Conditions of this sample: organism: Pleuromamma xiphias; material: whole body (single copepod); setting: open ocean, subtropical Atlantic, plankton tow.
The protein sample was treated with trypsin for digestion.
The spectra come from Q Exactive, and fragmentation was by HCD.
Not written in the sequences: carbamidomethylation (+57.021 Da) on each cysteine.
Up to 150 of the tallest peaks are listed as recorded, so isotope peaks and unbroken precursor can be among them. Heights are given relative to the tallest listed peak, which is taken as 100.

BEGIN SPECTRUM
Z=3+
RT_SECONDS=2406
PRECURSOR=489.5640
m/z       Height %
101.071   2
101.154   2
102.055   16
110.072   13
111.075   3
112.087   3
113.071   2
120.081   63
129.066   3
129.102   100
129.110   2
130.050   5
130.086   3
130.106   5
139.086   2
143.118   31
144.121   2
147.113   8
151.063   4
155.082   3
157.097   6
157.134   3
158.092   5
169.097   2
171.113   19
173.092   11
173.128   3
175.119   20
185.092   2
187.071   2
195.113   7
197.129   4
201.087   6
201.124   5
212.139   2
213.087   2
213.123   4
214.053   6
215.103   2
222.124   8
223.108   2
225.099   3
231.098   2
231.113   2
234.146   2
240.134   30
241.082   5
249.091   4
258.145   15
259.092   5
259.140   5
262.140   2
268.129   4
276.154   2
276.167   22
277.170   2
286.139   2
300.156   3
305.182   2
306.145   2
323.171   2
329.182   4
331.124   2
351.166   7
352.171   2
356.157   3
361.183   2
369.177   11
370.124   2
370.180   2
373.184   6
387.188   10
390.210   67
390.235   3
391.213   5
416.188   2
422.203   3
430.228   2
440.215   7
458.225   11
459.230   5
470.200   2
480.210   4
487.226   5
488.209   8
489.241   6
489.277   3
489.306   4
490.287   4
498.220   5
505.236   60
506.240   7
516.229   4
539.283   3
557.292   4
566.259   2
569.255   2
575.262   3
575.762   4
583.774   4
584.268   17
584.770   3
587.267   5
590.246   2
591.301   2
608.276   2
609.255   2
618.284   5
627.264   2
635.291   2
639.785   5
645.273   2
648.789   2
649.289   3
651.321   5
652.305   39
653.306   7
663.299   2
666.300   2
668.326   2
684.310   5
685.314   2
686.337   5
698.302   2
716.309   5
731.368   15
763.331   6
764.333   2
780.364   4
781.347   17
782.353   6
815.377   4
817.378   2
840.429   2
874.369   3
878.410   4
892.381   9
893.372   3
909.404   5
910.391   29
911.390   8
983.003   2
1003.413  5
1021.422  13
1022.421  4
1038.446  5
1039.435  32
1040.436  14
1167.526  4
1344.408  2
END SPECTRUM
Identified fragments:
102.055	E immonium
112.087	R-NH3 immonium
120.081	F immonium
143.118	a2+
144.121	a2+ isotope
158.092	y1-NH3+
171.113	b2+
175.119	y1+
187.071	internal-GE
231.098	internal-EE-CO
240.134	internal-EK-H2O
241.082	internal-EE-H2O
258.145	internal-EK
259.092	internal-EE
259.140	y2-NH3+
276.167	y2+
277.170	y2+ isotope
300.156	b3+
331.124	internal-DNT
369.177	internal-EKE-H2O
370.180	internal-EKE-H2O isotope
373.184	y3-NH3+
387.188	internal-EKE
390.210	y3+
391.213	y3+ isotope
487.226	y4-H2O+
505.236	y4+
506.240	y4+ isotope
516.229	internal-EKEE
539.283	b5-H2O+
557.292	b5+
575.262	y9-H2O++
584.268	y9++
584.770	y9++ isotope
639.785	y10-H2O++
648.789	y10++
649.289	y10++ isotope
652.305	y5+
653.306	y5+ isotope
668.326	b6-H2O+
686.337	b6+
763.331	y6-H2O+
764.333	y6-H2O+ isotope
781.347	y6+
782.353	y6+ isotope
815.377	b7+
892.381	y7-H2O+
893.372	y7-NH3+
910.391	y7+
911.390	y7+ isotope
1021.422	y8-H2O+
1022.421	y8-H2O+ isotope
1039.435	y8+
1040.436	y8+ isotope
1167.526	y9+
Call: IGEKEEEFDNTR - high, 99%
Elemental formula: C61H95N17O25
Calculated monoisotopic mass: 1465.6685 Da
Error: +1.1 ppm
Matched intensity: 60%
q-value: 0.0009
Neutral mass: 1465.670 Da